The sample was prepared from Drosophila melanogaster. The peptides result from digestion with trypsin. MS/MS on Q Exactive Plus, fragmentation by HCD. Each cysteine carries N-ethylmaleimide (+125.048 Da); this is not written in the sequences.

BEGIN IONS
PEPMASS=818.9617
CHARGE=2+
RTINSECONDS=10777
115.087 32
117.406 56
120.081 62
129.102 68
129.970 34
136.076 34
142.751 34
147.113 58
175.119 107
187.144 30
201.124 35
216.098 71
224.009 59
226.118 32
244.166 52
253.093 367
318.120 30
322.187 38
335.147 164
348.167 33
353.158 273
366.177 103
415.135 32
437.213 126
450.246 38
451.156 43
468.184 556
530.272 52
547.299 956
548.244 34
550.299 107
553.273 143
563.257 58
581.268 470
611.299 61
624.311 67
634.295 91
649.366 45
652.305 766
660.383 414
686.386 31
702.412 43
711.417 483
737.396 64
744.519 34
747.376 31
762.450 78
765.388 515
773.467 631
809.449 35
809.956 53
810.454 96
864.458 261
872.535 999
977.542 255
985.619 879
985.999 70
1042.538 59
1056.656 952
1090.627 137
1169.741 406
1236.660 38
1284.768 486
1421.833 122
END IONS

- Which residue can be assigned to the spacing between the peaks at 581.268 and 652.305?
  gap=71.037; residue=alanine (A); residue mass=71.037

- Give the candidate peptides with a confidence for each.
  - SQHDLAIVIIPQFR, 0.99

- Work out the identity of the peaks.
  120.081: imm(F) | 175.119: y1 | 216.098: b2 | 226.118: internal PQ | 253.093: internal HD | 322.187: y2 | 335.147: b3-H2O | 353.158: b3 | 366.177: internal HDL | 437.213: internal HDLA | 450.246: y3 | 451.156: b4-NH3 | 468.184: b4 | 530.272: y4-NH3 | 547.299: y4 | 553.273: a5 | 563.257: b5-H2O | 581.268: b5 | 624.311: a6 | 634.295: b6-H2O | 649.366: b12-H2O(2+) | 652.305: b6 | 660.383: y5 | 702.412: y12-H2O(2+) | 711.417: y12(2+) | 737.396: a7 | 747.376: b7-H2O | 765.388: b7 | 773.467: y6 | 809.956: p-H2O(2+) | 810.454: p-NH3(2+) | 864.458: b8 | 872.535: y7 | 977.542: b9 | 985.619: y8 | 1056.656: y9 | 1090.627: b10 | 1169.741: y10 | 1284.768: y11 | 1421.833: y12

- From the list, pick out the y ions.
  y1, y2, y3, y4, y5, y6, y7, y8, y9, y10, y11 and y12.

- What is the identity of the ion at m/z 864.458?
  At m/z 864.458: b8, corresponding to the first 8 residues (SQHDLAIV), charge 1+.

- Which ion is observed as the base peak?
  m/z 872.535 = y7; the last 7 residues (VIIPQFR), charge 1+.

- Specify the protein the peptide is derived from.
  Protein argonaute-2 (AGO2, Q9VUQ5), residues 881 to 894; number of other genes with the same peptide: 1.